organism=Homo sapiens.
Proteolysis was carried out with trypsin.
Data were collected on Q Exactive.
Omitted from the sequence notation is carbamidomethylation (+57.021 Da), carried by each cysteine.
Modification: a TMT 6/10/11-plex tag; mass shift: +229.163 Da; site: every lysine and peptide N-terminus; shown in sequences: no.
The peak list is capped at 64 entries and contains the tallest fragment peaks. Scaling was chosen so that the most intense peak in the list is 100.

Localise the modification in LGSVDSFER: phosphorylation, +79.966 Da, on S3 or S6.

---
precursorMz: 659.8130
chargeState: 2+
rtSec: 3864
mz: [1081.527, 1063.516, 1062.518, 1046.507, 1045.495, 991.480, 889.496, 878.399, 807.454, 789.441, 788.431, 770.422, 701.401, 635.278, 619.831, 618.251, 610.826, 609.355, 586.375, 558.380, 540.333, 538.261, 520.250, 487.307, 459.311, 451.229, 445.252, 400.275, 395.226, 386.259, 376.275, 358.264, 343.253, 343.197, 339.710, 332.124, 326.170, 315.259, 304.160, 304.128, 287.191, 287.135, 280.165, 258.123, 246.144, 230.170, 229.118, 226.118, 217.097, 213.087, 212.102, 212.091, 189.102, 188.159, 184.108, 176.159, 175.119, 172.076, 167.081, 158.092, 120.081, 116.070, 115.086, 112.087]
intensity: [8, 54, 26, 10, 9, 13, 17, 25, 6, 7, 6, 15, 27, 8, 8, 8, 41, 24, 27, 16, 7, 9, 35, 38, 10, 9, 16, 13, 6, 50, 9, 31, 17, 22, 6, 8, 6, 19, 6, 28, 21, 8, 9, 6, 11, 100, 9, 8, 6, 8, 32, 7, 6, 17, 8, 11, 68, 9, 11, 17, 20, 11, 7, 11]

Position of the modification: S6. Written out: LGSVDS(+79.97)FER. The site that agrees with b3 at 487.307, b4 at 586.375 and b5 at 701.401 is S6 and not S3.

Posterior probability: 0.99
Annotated peaks: 230.17 intact tag; 175.12 y1; 610.83 prec-H3PO4(2+); 487.31 b3; 520.25 y4-H3PO4; 701.40 b5; 586.38 b4; 878.40 y8-H3PO4; 120.08 imm F; 315.26 a1; 343.25 b1; 158.09 y1-NH3; 558.38 a4; 770.42 b6-H3PO4; 400.28 b2; 112.09 imm R-NH3; 459.31 a3; 451.23 y3; 287.14 y2-NH3; 635.28 y5-H3PO4; 304.16 y2